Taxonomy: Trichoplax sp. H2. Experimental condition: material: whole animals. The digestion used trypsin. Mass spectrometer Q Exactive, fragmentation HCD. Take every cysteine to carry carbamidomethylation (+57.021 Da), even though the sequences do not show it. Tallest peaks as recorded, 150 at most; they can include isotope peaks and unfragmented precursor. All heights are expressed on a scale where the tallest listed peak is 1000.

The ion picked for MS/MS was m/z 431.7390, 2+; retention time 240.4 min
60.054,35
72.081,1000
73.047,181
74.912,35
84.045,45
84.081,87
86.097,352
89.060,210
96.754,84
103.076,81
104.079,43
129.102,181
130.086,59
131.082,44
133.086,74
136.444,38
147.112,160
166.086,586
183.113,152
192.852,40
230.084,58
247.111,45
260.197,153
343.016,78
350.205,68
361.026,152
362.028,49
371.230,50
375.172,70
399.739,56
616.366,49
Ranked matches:
1. VM(+15.99)QVELK (prob. 95%)
Modified residues: oxidation on M2; Calculated mass: 861.4630 Da; Observed mass: 861.463 Da
Peak identities: 72.081 = immonium V, 84.045 = immonium E-H2O, 84.081 = immonium K-NH3, 86.097 = immonium L/I, 129.102 = y1-H2O, 130.086 = y1-NH3, 147.112 = y1, 183.113 = b2-CH4SO, 247.111 = b2, 260.197 = y2, 371.230 = y3-H2O, 375.172 = b3, 399.739 = precursor-CH4SO++, 616.366 = y5